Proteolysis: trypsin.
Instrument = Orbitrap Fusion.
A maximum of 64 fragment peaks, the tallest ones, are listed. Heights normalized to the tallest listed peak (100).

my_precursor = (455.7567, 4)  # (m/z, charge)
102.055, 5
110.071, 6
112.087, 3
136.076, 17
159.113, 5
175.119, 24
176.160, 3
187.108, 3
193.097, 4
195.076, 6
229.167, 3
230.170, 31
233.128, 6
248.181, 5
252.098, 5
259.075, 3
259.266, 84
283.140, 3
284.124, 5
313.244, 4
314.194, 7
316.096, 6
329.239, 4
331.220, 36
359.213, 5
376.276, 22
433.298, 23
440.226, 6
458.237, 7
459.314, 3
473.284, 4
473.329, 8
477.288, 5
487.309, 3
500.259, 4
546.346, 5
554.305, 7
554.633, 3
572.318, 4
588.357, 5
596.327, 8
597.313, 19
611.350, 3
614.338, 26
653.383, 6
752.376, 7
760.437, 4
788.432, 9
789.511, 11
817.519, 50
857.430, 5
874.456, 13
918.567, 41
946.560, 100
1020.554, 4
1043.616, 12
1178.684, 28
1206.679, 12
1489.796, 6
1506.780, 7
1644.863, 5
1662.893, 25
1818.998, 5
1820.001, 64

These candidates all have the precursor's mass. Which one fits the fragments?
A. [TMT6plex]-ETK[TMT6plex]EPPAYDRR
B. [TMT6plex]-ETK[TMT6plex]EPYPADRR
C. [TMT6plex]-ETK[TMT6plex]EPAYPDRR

B - [TMT6plex]-ETK[TMT6plex]EPYPADRR.

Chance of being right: 99%
Assignments:
  175.119 y1
  331.220 y2
  614.338 y5
  874.456 y7
  359.213 b1
  817.519 b3
  946.560 b4
  1043.616 b5
  1206.679 b6
  1489.796 b9
  314.194 y2-NH3
  500.259 y4-NH3
  596.327 y5-H2O
  597.313 y5-NH3
  857.430 y7-NH3
  918.567 a4
  1178.684 a6
  1820.001 precursor
  284.124 int(PAD)
  440.226 int(PADR)
  459.314 int(TK[TMT6plex])
  487.309 int(K[TMT6plex]E)
  588.357 int(TK[TMT6plex]E)
  102.055 immonium E
  112.087 immonium R-NH3
  136.076 immonium Y
  230.170 tag ion